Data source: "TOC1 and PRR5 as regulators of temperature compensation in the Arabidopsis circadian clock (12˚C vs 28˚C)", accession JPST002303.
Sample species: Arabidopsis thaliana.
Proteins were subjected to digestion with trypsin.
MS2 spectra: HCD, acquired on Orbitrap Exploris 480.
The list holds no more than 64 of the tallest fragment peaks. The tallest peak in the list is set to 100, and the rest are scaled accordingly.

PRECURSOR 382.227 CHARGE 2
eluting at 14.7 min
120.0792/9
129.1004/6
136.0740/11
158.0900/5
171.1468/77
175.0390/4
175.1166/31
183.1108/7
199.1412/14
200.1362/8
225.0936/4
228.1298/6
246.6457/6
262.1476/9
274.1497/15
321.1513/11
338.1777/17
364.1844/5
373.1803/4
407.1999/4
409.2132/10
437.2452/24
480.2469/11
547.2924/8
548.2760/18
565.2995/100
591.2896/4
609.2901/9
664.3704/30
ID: VVGFSVR
Estimated probability: 0.85
PTMs: none
Molecular formula: C35H58N10O9
Bonds covered: 3 of 6
Measured neutral mass: 762.439 Da
Annotated peaks: 175.1166 y1, 565.2995 y5, 664.3704 y6, 199.1412 b2, 158.0900 y1-NH3, 547.2924 y5-H2O, 548.2760 y5-NH3, 274.1497 y5-H2O 2+, 171.1468 a2, 120.0792 immonium F